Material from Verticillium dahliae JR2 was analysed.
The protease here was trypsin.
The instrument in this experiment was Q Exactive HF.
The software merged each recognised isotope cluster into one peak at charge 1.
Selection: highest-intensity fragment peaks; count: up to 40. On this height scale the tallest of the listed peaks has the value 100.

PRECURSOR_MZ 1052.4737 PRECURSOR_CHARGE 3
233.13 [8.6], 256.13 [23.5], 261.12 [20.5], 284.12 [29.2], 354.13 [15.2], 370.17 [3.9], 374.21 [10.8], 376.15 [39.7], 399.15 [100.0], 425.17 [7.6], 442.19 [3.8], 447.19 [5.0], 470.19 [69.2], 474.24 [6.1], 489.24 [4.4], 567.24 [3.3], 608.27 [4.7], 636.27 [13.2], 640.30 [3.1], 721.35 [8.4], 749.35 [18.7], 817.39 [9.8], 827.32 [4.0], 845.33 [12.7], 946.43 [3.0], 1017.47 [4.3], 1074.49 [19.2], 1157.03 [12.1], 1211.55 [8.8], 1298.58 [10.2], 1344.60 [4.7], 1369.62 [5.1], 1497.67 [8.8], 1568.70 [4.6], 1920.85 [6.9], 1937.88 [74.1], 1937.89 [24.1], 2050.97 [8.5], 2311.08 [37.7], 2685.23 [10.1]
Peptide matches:
- [+57.0215]-PEDAPYDPYIPSGQAGAASHGAESQQGGNAR (0.70)
Ion assignments:
* 233.13 = int(PY-CO)
* 256.13 = a2
* 261.12 = int(PY)
* 284.12 = b2
* 370.17 = int(PSGQ)
* 374.21 = int(PYI)
* 376.15 = int(PYD)
* 399.15 = b3
* 442.19 = a4
* 447.19 = int(DAPY)
* 470.19 = b4
* 474.24 = y5
* 489.24 = int(DPYI)
* 567.24 = b5
* 636.27 = int(PYDPY)
* 749.35 = int(PYDPYI)
* 817.39 = y8
* 827.32 = b7-H2O
* 845.33 = b7
* 946.43 = y9
* 1017.47 = y10
* 1074.49 = y11
* 1211.55 = y12
* 1298.58 = y13
* 1369.62 = y14
* 1497.67 = y16
* 1920.85 = y21-NH3
* 1937.88 = y21
* 2050.97 = y22
* 2311.08 = y24